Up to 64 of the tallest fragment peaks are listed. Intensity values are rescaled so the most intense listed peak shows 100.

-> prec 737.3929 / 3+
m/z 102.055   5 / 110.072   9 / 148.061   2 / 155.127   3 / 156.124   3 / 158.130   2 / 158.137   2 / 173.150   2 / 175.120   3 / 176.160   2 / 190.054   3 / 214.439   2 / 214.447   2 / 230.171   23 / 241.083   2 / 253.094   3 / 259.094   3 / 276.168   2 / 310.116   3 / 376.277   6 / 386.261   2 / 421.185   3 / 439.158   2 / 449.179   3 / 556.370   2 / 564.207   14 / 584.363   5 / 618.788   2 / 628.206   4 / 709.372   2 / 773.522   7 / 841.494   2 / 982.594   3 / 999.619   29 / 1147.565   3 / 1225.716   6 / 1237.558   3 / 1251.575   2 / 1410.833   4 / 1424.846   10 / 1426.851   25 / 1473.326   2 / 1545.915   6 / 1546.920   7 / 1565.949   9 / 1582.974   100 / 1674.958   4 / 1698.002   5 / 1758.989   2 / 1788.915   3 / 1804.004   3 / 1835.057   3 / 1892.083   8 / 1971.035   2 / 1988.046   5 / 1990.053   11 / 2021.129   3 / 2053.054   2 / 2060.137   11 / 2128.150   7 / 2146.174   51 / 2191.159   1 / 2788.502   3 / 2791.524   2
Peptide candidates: {"(ac)-M(ox)EGHDPK(tmt)EPEQLRK(tmt)": 0.99}
PTMs: acetylation on the N-terminus, oxidation on M1, a TMT 6/10/11-plex tag on K7 and a TMT 6/10/11-plex tag on K14
Calculated mass: 2209.1567 Da
Precursor mass error: +0.1 ppm
Explained intensity: 54%
Protein's organism: Homo sapiens
Precursor neutral mass: 2209.157 Da
Order not fixed by the main ion series: P6-E8, P9-E10, Q11-R13
Marked peaks:
- 1582.974: y9
- 999.619: y6
- 230.171: intact tag
- 564.207: b5-CH4SO
- 110.072: imm H
- 1565.949: y9-NH3
- 1892.083: y12
- 773.522: y4
- 376.277: y1
- 584.363: int. PK(tmt)E
- 1698.002: y10
- 102.055: imm E
- 628.206: b5
- 2021.129: y13
- 190.054: b1
- 1147.565: b8-CH4SO
- 253.094: int. HD
- 310.116: int. GHD
- 982.594: y6-NH3
- 1835.057: y11
- 449.179: b4-CH4SO
- 439.158: int. EGHD

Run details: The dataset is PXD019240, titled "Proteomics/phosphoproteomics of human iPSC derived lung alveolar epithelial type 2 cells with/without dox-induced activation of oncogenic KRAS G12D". Source organism: Homo sapiens. The sample: strain: iPSC line with NKX2-1 GFP and SFTPC tdTomato reporters; material: iPSC-derived alveolar epithelial type 2 cells; genotype: doxycycline-inducible KRAS G12D in AAVS1; extract: whole proteome; tmt mix: doxycycline vs vehicle. The proteins were cleaved with trypsin. Acquired on Q Exactive HF-X. Peaks come from MaxQuant's processed lists, in which most multiply charged fragments are given as 1+.